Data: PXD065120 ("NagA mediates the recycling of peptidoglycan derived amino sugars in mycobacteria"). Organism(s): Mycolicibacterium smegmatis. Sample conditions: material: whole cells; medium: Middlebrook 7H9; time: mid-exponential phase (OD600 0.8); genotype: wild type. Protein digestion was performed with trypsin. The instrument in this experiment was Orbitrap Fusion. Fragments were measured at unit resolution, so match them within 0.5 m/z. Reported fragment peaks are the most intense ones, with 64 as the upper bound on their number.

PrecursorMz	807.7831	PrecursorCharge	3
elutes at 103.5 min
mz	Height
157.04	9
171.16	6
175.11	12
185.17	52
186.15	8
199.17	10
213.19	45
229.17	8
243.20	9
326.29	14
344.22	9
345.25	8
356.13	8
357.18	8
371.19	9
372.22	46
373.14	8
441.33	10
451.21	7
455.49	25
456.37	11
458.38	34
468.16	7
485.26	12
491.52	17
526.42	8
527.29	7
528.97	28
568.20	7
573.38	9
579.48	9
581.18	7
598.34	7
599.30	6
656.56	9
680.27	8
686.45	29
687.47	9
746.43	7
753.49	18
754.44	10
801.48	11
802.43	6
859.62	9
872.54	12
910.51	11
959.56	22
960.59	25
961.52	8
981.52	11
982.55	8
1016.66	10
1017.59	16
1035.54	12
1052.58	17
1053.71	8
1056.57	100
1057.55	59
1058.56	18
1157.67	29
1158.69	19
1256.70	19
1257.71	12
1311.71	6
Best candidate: VLLELGGNNAAIVTPSADLDLAVR
Estimated confidence: confident
Elemental formula: C106H181N29O35
Calculated mass: 2420.3275 Da
Precursor mass error: -0.0 ppm
Share of listed intensity explained: 60%
Bond coverage: 15 of 23
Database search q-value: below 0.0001
Protein: aldehyde dehydrogenase (NAD(+)) (pcd, I7G4T8)
Residues: 279-302
Protein's organism: Mycolicibacterium smegmatis
Observed mass: 2420.327 Da
Order not shown by the fragments: V1-L2, E4-N9, L21-V23
Assignments: y1 at 175.11 | a2 at 185.17 | b2 at 213.19 | b3 at 326.29 | y4-NH3 at 441.33 | y4 at 458.38 | y10++ at 528.97 | y5 at 573.38 | y11++ at 579.48 | y6 at 686.45 | y6 iso1 at 687.47 | y7 at 801.48 | y7 iso1 at 802.43 | b18-H2O++ at 859.62 | y8 at 872.54 | b9 at 910.51 | y9 at 959.56 | b10 at 981.52 | b11-NH3 at 1035.54 | b11 at 1052.58 | b11 iso1 at 1053.71 | y10 at 1056.57 | y10 iso1 at 1057.55 | y11 at 1157.67 | y11 iso1 at 1158.69 | y12 at 1256.70 | y12 iso1 at 1257.71